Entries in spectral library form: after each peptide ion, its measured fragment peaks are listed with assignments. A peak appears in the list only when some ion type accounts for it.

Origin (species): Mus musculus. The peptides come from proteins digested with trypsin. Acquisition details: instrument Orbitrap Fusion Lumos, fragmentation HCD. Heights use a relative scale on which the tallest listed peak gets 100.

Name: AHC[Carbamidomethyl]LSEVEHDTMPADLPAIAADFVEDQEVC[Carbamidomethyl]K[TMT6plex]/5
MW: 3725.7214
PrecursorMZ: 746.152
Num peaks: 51
120.081 12 imm(F)
141.102 8 PA-CO internal
169.097 15 PA internal
181.108 4 a2
209.103 27 b2
230.170 8 intact tag
235.108 5 DF-CO internal
244.093 6 DQ internal
258.109 10 QE internal
263.103 5 DF internal
268.657 7 y2 2+
282.181 8 LPA internal
284.124 33 PAD internal
334.140 4 ADF internal
353.219 5 PAIA internal
355.125 4 EDQ-H2O internal
369.134 11 b3
373.136 5 EDQ internal
376.276 26 y1
397.208 6 PADL internal
405.177 4 AADF internal
536.307 100 y2
539.283 9 PAIAAD internal
589.749 7 b10 2+
631.268 11 b11-H2O 2+
635.375 46 y3
640.272 22 b11 2+
696.787 8 b12-H2O 2+
705.793 19 b12 2+
754.319 4 b13 2+
764.418 21 y4
789.838 6 b14 2+
797.361 7 b7
838.347 4 b15-H2O 2+
847.351 69 b15 2+
875.449 8 y5-NH3
892.476 7 y5
903.893 31 b16 2+
926.403 8 b8
952.418 4 b17 2+
987.938 7 b18 2+
1007.502 12 y6
1136.545 17 y7
1178.490 6 b10
1235.614 5 y8
1261.526 4 b11-H2O
1279.537 7 b11
1392.567 7 b12-H2O
1410.577 26 b12
1693.692 5 b15
1806.776 4 b16
Conf.: confident, 99%